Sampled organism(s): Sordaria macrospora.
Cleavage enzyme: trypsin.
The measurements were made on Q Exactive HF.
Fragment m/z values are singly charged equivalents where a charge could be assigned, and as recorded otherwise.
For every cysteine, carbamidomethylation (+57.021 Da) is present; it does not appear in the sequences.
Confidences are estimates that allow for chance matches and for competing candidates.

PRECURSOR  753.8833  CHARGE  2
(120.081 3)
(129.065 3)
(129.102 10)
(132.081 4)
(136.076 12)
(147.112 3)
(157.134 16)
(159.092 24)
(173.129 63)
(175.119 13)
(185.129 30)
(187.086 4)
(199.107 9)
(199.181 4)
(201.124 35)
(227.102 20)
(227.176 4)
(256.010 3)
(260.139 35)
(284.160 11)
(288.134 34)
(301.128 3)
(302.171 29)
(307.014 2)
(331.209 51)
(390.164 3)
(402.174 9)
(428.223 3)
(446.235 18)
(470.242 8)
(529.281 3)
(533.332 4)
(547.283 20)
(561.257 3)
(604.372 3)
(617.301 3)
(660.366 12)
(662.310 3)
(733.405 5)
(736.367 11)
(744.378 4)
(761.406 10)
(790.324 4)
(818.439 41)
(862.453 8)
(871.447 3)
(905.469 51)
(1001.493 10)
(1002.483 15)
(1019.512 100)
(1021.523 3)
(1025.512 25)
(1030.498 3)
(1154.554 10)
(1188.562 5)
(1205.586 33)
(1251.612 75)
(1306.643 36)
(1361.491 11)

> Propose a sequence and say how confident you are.
1. ALAPEYEEAATTLK (prob. 0.90)

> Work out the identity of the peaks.
1251.61 y11
185.13 b2
1025.51 y9
157.13 a2
136.08 Imm-Y
1154.55 y10
129.10 y1-H2O
862.45 y8
733.41 y7
533.33 y5
604.37 y6
617.30 y11-H2O 2+
147.11 y1

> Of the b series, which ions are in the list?
b2.

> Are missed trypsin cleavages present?
Missed sites: 0.

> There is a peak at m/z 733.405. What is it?
The peak at m/z 733.405 is assigned to y7, which represents the last 7 residues (EAATTLK), charge 1+.